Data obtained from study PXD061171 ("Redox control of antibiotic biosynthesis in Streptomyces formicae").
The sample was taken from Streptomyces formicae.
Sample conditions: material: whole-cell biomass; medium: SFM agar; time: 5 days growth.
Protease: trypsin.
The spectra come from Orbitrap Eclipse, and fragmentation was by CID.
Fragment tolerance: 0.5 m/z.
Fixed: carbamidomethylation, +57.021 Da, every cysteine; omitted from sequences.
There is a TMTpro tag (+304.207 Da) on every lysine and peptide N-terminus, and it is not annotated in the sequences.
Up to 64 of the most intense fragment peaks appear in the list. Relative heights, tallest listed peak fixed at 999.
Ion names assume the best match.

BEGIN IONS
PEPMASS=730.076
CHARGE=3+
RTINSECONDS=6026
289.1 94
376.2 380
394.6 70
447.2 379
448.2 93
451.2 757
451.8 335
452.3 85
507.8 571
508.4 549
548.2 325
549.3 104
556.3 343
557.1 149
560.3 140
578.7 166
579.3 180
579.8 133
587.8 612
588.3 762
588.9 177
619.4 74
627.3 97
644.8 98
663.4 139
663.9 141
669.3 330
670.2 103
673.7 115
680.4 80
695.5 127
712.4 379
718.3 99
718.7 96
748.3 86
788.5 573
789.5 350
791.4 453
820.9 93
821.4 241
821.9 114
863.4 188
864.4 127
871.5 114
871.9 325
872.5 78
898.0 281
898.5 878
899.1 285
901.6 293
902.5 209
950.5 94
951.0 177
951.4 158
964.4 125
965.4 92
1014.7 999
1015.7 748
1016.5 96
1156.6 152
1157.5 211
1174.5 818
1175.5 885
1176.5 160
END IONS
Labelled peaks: 289.1 is y2+ +NR; 376.2 is y3+ +S; 447.2 is y4+ +A; 548.2 is y5+ +T; 619.4 is y6+ +A; 748.3 is y7+ +E; 863.4 is y8+ +D; 964.4 is y9+ +T; 1174.5 is y11+ +PL; 587.8 is y11++; 644.8 is y12++ +L; 560.3 is b3+ +AAL; 788.5 is b5+ +LD; 394.6 is b5++; 901.6 is b6+ +I; 1014.7 is b7+ +L; 663.9 is b10++ +PLT; 821.4 is b13++ +DEA; 951.0 is b16++ +TAS; 1156.6 is y11-H2O+; 1157.5 is y11-NH3+; 871.5 is y16++ or b14++; 898.0 is b15-H2O++ or y17-H2O++; 448.2 is y4+ M+1; 549.3 is y5+ M+1; 789.5 is b5+ M+1; 864.4 is y8+ M+1; 902.5 is b6+ M+1; 965.4 is y9+ M+1; 1015.7 is b7+ M+1
Top hit: AALLDILPLTDEATASNR (confidence 0.99)
Modifications: only the fixed ones
Matched intensity: 47%
Cleavages seen: 12 of 17
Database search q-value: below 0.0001
Source protein: TetR-family transcriptional regulator (KY5_7086, A0A291QKV3)
Location: 86-103
Protein's organism: Streptomyces formicae
Measured neutral mass: 2187.206 Da